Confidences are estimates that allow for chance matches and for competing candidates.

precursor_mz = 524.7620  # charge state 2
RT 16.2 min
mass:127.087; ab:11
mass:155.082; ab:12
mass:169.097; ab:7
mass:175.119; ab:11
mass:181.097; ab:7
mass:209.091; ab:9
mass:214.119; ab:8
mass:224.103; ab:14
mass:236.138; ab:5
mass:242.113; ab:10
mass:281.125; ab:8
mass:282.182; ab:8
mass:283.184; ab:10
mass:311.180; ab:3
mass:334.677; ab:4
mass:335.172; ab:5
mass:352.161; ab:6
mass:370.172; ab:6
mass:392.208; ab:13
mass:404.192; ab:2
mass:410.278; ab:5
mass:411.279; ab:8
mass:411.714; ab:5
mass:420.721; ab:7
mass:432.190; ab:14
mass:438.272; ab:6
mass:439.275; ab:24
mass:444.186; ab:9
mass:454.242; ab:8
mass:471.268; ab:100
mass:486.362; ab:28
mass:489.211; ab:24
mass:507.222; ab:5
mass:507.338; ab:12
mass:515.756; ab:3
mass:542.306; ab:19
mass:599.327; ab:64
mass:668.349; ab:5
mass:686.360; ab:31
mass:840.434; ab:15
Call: [-17.0265]-QPGPSGAPAQR
ID confidence: secure
PTMs: cyclisation to pyroglutamate on the N-terminus | Formula: C44H69N15O15 | Mass error: -0.3 ppm | From protein: Reticulophagy regulator 3 (RETREG3, Q86VR2) | Precursor neutral mass: 1047.509 Da | Stretches of unproven order: Q1-P2, P8-Q10
Marked peaks: 175.12 y1 | 471.27 y4 | 542.31 y5 | 599.33 y6 | 686.36 y7 | 392.21 y8++ | 840.43 y9 | 420.72 y9++ | 209.09 b2 | 507.22 b6 | 454.24 y4-NH3 | 668.35 y7-H2O | 334.68 y7-H2O++ | 335.17 y7-NH3++ | 411.71 y9-H2O++ | 432.19 b5-H2O | 489.21 b6-H2O | 181.10 a2 | 515.76 parent-H2O++ | 127.09 int(PG-CO) | 155.08 int(PG) | 169.10 int(AP) | 224.10 int(GPS-H2O) | 242.11 int(GPS)

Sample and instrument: The material is from Homo sapiens. Fragmentation type: HCD.